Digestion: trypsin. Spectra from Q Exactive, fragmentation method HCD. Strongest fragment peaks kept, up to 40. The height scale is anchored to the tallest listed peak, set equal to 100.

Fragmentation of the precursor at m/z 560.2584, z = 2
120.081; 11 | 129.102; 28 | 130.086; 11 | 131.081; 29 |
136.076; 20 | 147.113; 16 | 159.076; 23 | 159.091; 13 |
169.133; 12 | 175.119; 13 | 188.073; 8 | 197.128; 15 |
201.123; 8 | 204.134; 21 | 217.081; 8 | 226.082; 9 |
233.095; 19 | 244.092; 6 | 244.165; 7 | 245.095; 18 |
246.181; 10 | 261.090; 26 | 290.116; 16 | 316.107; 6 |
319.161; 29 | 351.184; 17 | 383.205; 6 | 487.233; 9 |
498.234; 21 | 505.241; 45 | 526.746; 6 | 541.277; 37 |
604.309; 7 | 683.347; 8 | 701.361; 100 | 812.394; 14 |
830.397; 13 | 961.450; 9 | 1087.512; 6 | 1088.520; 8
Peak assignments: 701.361: y6, 505.241: y4, 131.081: a2, 319.161: y3, 129.102: y1-H2O, 261.090: internal-ME, 159.076: b2, 498.234: internal-PVWN[+0.9840], 204.134: y2, 233.095: internal-ME-CO, 351.184: y6^2, 147.113: y1, 290.116: b3, 197.128: internal-PV, 812.394: y7-H2O, 830.397: y7, 159.091: imm W, 169.133: internal-PV-CO, 130.086: y1-NH3, 487.233: y4-H2O, 961.450: y8, 604.309: y5, 383.205: internal-PVW
Suggested sequence: SAMEPVWN[+0.9840]GK [very strong]
Modifications: deamidation on N8
Chemical formula: C49H74N12O16S
Theoretical neutral mass: 1118.5066 Da
Precursor mass error: -3.9 ppm
Share of listed intensity explained: 73%
Backbone bonds with an ion: 8 of 9
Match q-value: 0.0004
Residues whose order the peaks leave open: S1-A2